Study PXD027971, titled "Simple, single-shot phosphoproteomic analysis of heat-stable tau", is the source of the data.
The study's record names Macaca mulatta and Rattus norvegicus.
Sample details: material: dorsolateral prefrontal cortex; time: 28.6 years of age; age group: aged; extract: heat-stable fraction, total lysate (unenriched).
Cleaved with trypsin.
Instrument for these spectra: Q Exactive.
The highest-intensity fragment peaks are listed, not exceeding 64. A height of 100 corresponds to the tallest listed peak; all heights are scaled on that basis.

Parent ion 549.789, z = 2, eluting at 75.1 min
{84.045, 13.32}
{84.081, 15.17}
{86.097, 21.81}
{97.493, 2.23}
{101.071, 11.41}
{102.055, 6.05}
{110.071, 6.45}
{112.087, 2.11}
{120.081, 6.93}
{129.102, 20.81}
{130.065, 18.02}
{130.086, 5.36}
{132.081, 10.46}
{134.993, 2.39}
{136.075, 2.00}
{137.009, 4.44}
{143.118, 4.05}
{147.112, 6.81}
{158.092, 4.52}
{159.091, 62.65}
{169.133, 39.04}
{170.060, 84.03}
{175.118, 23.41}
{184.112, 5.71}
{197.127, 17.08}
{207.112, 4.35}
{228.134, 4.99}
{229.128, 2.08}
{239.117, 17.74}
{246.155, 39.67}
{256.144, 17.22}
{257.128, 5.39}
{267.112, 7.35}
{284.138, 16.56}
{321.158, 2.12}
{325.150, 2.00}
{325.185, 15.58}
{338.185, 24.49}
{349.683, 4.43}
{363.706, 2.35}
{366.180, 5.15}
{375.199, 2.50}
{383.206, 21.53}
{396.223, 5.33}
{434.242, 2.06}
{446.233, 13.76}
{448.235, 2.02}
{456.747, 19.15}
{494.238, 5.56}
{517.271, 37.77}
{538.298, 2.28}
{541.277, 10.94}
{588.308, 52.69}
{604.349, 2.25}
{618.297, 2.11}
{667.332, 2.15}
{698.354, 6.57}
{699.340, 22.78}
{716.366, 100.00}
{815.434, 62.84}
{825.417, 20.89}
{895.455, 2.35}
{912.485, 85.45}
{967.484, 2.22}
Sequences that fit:
1. WPVQAAAEAR, probability 99%
Molecular formula: C49H75N15O14
Calculated mass: 1097.5618 Da
Cleavages seen: 9 of 9
Protein match: Microtubule associated protein 6 (MAP6, A0A5F8AFI8)
Species: Macaca mulatta
Fragment ions: y_1 = 175.118; y_2 = 246.155; y_3 = 375.199; y_4 = 446.233; y_5 = 517.271; y_6 = 588.308; y_7 = 716.366; y_8 = 815.434; y_9 = 912.485; y_9(2+) = 456.747; b_2 = 284.138; b_3 = 383.206; y_1-NH3 = 158.092; y_2-NH3 = 229.128; y_7-H2O = 698.354; y_7-NH3 = 699.340; y_7-H2O(2+) = 349.683; y_9-NH3 = 895.455; y_9-NH3(2+) = 448.235; b_4-NH3 = 494.238; a_2 = 256.144; p-NH3(2+) = 541.277; PV-CO internal = 169.133; PV internal = 197.127; VQ internal = 228.134; PVQ internal = 325.185; PVQA internal = 396.223; PVQAAA internal = 538.298; imm(E-H2O) = 84.045; imm(Q) = 101.071; imm(E) = 102.055; imm(R-NH3) = 112.087; imm(W) = 159.091